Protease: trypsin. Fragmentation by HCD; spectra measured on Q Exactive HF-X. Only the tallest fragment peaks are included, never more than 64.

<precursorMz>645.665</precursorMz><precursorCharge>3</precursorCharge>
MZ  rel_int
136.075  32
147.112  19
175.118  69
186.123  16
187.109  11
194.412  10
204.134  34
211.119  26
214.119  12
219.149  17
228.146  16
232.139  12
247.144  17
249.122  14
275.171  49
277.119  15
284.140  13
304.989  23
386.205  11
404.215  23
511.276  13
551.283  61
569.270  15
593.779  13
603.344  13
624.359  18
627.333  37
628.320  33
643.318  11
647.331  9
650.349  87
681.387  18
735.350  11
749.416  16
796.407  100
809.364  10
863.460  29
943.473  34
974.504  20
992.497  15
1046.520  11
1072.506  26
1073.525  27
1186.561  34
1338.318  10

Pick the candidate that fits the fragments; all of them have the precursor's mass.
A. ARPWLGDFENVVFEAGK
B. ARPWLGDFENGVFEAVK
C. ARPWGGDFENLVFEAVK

A = ARPWLGDFENVVFEAGK. b and y ions matched to peaks: 19 for A, 13 for B and 3 for C.

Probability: 0.99
Fragment assignments:
147.112 → y1
186.123 → y2-H2O
187.109 → y2-NH3
204.134 → y2
211.119 → b2-NH3
214.119 → internal NV
219.149 → internal VF-CO
228.146 → b2
247.144 → internal VF
249.122 → internal FE-CO
275.171 → y3
277.119 → internal FE
284.140 → internal PW
386.205 → y4-H2O
404.215 → y4
511.276 → b4
551.283 → y5
569.270 → internal PWLGD
593.779 → b10 2+
624.359 → b5
643.318 → b11 2+
650.349 → y6
681.387 → b6
749.416 → y7
796.407 → b7
863.460 → y8
943.473 → b8
974.504 → y9-H2O
992.497 → y9
1072.506 → b9
1186.561 → b10